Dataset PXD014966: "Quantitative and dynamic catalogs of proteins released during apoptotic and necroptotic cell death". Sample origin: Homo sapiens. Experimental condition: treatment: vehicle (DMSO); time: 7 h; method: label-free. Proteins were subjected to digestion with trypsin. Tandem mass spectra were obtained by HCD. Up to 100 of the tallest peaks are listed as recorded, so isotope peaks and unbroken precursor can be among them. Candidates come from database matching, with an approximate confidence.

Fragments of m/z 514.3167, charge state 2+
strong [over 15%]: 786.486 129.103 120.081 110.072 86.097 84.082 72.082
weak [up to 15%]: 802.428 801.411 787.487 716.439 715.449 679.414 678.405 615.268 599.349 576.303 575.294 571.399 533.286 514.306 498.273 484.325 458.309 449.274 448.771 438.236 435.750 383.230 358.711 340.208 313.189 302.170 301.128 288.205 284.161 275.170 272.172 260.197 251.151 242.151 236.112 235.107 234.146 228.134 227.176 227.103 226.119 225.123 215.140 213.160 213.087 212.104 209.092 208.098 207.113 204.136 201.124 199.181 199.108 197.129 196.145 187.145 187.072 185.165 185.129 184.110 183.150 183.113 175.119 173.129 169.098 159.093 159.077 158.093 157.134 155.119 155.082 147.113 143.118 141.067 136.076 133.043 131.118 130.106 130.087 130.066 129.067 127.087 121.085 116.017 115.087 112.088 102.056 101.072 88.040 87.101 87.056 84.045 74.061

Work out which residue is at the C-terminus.
Arginine, written R.

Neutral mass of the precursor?
Mass (neutral) 1026.619 Da, computed as (m/z − 1.00728) × 2.

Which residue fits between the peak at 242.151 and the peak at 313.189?
With a residue mass of 71.037, alanine (A) matches the gap of 71.038.

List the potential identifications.
LQAGSIAIVR, very likely, 95%

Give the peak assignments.
175.119  y1
458.309  y4
571.399  y5
715.449  y7
786.486  y8
242.151  b2
313.189  b3
158.093  y1-NH3
448.771  y9-H2O²⁺
225.123  b2-NH3
72.082  immonium V
84.045  immonium Q-NH3
86.097  immonium L/I
101.072  immonium Q
112.088  immonium R-NH3
87.101  immonium L/I 13C
449.274  y9-H2O²⁺ 13C
787.487  y8 13C

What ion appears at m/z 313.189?
m/z 313.189 is b3: the first 3 residues (LQA), charge 1+.